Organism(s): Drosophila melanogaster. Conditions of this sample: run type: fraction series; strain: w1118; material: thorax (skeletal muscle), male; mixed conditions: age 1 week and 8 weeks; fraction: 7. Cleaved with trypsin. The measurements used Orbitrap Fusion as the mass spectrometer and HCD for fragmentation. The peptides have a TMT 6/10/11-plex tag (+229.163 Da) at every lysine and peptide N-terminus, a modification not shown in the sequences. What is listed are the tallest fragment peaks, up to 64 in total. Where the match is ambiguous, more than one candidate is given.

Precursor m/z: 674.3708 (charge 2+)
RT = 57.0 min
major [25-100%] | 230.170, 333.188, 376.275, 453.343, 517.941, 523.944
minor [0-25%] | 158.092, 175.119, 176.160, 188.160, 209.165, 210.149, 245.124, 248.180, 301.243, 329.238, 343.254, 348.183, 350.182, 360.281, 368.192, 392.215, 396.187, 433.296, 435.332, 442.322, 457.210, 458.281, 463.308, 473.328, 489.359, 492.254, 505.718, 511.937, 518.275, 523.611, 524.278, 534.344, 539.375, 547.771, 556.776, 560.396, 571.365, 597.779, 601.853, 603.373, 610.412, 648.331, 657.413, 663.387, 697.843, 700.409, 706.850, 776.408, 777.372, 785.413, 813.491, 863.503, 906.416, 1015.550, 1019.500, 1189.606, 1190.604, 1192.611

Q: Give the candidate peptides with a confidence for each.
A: VIEELSDASR
Certainty: near certain

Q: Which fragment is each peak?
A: y1-NH3 158.092 | y1 175.119 | tag ion 230.170 | y2-NH3 245.124 | a1 301.243 | b1 329.238 | y3 333.188 | b2 442.322 | b3 571.365 | y6 648.331 | b4 700.409 | y7 777.372 | b5 813.491 | y8 906.416 | b7 1015.550 | y9 1019.500